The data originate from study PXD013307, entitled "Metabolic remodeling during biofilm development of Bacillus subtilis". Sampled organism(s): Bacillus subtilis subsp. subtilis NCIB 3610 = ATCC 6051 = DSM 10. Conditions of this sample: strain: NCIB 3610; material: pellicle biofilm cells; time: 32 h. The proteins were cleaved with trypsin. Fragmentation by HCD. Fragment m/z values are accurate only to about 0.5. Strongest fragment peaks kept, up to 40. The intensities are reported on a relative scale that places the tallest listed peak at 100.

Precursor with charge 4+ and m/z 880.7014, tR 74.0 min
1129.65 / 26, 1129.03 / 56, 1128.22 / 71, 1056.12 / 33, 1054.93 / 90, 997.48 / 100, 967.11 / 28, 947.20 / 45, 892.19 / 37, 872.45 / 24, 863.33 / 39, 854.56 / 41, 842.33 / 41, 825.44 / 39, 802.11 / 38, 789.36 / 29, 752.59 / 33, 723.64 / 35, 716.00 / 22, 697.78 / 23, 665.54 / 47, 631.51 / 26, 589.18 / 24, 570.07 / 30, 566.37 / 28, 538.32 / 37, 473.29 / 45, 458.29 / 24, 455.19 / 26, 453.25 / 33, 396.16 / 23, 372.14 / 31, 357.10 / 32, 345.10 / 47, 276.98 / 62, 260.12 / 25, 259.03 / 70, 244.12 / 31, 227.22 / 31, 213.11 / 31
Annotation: {"y16++": 997.48, "y17++": 1054.93, "y18++": 1128.22, "b2": 276.98, "b15-H2O++ or y21+++": 854.56, "b15++": 863.33, "y20+++": 825.44, "y22+++": 892.19, "y11++": 723.64, "y18+++": 752.59, "b3-H2O or y3-NH3": 372.14, "y6": 789.36, "y15+++": 631.51, "y9-NH3": 1129.65, "b5-NH3": 589.18}
Proposed sequence: EM(+15.99)LTDQILSAFFDTPIHVLWNQDRPFLTR - 90%
Chemical formula: C161H243N41O46S
Error: +3.1 ppm
Matched intensity: 44%
Backbone bonds with an ion: 10 of 28
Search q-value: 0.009
Observed mass: 3518.776 Da
Order not shown by the fragments: E1-M2, L3-I7, L8-S9, A10-F11, I16-V18, L19-D23, R24-R29